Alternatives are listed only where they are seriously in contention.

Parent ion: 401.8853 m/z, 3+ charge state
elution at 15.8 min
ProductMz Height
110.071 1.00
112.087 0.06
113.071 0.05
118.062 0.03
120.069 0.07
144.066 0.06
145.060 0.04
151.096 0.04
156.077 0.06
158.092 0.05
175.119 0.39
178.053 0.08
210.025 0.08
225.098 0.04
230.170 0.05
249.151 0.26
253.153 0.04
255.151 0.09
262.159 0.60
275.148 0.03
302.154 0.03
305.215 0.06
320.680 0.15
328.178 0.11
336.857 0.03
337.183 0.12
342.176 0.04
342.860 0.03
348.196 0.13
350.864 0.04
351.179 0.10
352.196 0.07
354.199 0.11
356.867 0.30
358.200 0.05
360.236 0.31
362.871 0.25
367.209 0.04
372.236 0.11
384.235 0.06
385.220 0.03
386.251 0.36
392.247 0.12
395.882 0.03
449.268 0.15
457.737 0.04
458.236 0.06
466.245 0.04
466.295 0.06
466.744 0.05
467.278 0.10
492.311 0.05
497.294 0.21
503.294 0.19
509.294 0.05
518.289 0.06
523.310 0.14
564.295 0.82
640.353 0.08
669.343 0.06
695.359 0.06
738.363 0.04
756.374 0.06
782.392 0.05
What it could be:
1. [TMTpro]-SGDTHNIR (weak)
2. [TMTpro]-SGDHTNIR (very weak)
Annotated peaks, assuming the first:
imm. H 110.071
imm. R-NH3 112.087
y1-NH3 158.092
y1 175.119
tag ion 305.215
y5++ 320.680
y3-H2O 384.235
y3-NH3 385.220
b1 392.247
p-H2O+++ 395.882
b2 449.268
b3 564.295
y5 640.353

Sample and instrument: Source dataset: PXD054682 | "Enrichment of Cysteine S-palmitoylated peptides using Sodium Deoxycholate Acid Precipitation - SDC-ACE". Organisms in this study: Acyrthosiphon pisum and Mus musculus. Experimental condition: material: tissue membrane protein fraction (pooled TMT mix of six tissues); tmt channels: kidney, heart, brain, liver, brown adipose tissue, white adipose tissue (2 replicates each), tissue mixture; extract: SDC-ACE enriched de-palmitoylated peptides; method: TMTpro labelling, high pH RP fractionation, Orbitrap Exploris 480, HCD; fraction: high pH fraction 04. The proteins had been digested by trypsin. Tandem mass spectra were obtained by HCD.